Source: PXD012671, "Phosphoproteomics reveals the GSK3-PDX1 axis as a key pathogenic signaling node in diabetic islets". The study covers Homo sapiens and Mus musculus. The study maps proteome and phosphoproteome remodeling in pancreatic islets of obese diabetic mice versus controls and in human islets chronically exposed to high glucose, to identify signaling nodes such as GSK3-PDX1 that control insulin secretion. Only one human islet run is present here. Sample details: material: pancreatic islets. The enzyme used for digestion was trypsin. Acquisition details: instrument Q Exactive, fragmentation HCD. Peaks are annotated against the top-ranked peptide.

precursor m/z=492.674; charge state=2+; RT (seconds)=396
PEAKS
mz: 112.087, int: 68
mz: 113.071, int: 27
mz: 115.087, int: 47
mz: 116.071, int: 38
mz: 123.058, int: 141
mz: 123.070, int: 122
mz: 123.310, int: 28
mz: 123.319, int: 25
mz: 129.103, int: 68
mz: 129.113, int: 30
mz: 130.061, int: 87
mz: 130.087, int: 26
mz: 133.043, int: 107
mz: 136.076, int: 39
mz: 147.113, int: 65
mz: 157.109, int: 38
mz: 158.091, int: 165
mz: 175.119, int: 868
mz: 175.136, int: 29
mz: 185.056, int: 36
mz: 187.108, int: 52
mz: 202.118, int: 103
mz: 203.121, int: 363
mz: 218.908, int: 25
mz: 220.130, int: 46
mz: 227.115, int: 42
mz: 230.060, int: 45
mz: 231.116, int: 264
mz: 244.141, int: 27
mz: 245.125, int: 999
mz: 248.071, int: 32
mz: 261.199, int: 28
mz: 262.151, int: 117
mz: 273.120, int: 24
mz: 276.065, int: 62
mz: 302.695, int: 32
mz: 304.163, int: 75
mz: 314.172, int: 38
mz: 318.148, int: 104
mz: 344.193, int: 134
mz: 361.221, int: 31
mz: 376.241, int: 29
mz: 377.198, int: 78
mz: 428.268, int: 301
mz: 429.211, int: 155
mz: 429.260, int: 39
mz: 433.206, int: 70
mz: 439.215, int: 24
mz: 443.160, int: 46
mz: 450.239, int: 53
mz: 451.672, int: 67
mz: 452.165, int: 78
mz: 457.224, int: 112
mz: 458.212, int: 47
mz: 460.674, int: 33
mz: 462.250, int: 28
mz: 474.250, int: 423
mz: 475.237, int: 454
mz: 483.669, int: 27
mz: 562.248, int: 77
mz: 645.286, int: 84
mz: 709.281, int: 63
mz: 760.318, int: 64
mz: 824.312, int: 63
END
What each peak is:
immonium R-NH3 112.087
immonium R 129.113
a1 133.043
y1-H2O 157.109
y1-NH3 158.091
y1 175.119
a2 248.071
b2 276.065
y2 304.163
y3 433.206
precursor-CH4SO++ 460.674
precursor-H2O++ 483.669
y4 562.248
y5-CH4SO 645.286
y5 709.281
y6-CH4SO 760.318
y6 824.312
Candidate: C[+57.0215]DM[+15.9949]EEER, probability 99%
Mods: carbamidomethylation on C1 and oxidation on M3
Chemical formula: C35H57N11O18S2
Calculated mass: 983.3324 Da
Matched intensity: 27%
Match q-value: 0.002
Neutral mass: 983.333 Da
Residues the ladder does not order: none